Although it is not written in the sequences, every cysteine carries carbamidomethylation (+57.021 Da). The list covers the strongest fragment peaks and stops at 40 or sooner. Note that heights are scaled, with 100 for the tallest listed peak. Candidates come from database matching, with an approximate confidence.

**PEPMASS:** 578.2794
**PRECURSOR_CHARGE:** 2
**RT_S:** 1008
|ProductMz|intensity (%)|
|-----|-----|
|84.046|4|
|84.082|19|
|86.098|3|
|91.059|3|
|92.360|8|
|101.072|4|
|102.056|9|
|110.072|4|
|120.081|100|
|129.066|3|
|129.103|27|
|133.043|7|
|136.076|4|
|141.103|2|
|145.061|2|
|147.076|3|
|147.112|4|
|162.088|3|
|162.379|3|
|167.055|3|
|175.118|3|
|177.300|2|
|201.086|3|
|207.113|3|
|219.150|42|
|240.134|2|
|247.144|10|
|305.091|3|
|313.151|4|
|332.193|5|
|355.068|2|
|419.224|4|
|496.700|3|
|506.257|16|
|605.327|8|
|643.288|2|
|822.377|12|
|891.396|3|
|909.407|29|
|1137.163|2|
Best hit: VFSGCVSSGQK - 0.99
Formula: C48H78N14O17S; Monoisotopic mass: 1154.5390 Da; Mass error: +4.5 ppm; Explained intensity: 80%; Cleavages seen: 7 of 10; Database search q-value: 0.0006; Source protein: Elongation factor 2 (ef2, A0A1S3PAT0); Position in protein: 261-271; Protein's organism: Salmo salar; Observed mass: 1154.544 Da
Ions assigned:
84.046: immonium Q-NH3
84.082: immonium K-NH3
101.072: immonium Q
120.081: immonium F
129.103: y(1)-H2O+
133.043: immonium C(cam)
145.061: internal SG
147.112: y(1)+
219.150: a(2)+
247.144: b(2)+
305.091: internal SGC
332.193: y(3)+
419.224: y(4)+
506.257: y(5)+
605.327: y(6)+
822.377: y(8)+
891.396: y(9)-H2O+
909.407: y(9)+

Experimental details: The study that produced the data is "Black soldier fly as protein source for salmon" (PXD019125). Organism of origin: Salmo salar. Conditions of this sample: material: skin mucus; time: 7 weeks of feeding. enzyme=trypsin. Acquired on Q Exactive with HCD.